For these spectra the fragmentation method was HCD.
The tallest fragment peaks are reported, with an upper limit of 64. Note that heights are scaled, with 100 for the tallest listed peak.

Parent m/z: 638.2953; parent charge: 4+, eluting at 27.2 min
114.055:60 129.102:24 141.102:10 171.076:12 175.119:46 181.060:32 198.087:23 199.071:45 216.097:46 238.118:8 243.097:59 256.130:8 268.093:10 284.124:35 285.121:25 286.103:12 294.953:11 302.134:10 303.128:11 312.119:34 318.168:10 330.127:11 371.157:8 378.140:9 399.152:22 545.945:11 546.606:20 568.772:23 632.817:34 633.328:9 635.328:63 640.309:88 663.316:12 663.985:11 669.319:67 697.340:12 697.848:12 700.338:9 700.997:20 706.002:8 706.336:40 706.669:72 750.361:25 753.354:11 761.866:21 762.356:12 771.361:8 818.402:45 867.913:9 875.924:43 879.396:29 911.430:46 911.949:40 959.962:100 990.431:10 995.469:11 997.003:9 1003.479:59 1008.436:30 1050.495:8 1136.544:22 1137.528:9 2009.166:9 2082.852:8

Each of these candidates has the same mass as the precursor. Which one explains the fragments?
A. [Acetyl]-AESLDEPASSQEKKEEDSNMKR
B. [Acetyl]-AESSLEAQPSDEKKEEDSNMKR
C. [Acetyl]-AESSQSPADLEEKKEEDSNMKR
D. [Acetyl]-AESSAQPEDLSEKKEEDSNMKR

[Acetyl]-AESSQSPADLEEKKEEDSNMKR, labeled C.

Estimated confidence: 0.99
Fragment assignments: 959.962 [y16++] | 640.309 [y16+++] | 669.319 [y17+++] | 635.328 [y5+] | 114.055 [b1+] | 1003.479 [y17++] | 243.097 [b2+] | 216.097 [internal SQ] | 175.119 [y1+] | 911.430 [y15++] | 818.402 [y13++] | 875.924 [y14++] | 284.124 [internal PAD] | 312.119 [b3-H2O+] | 632.817 [y10++] | 1008.436 [y8+] | 879.396 [y7+] | 285.121 [internal SSQ-H2O] | 750.361 [y6+] | 198.087 [internal SQ-H2O] | 568.772 [y9++] | 1136.544 [y9+] | 399.152 [b4-H2O+] | 761.866 [y12++] | 697.848 [y11++ 13C] | 697.340 [y11++] | 303.128 [internal SSQ] | 545.945 [y13+++] | 330.127 [b3+] | 753.354 [y12-NH3++] | 318.168 [y5++] | 990.431 [y8-H2O+] | 302.134 [a3+] | 371.157 [internal SPAD] | 256.130 [internal SPA] | 238.118 [internal SPA-H2O]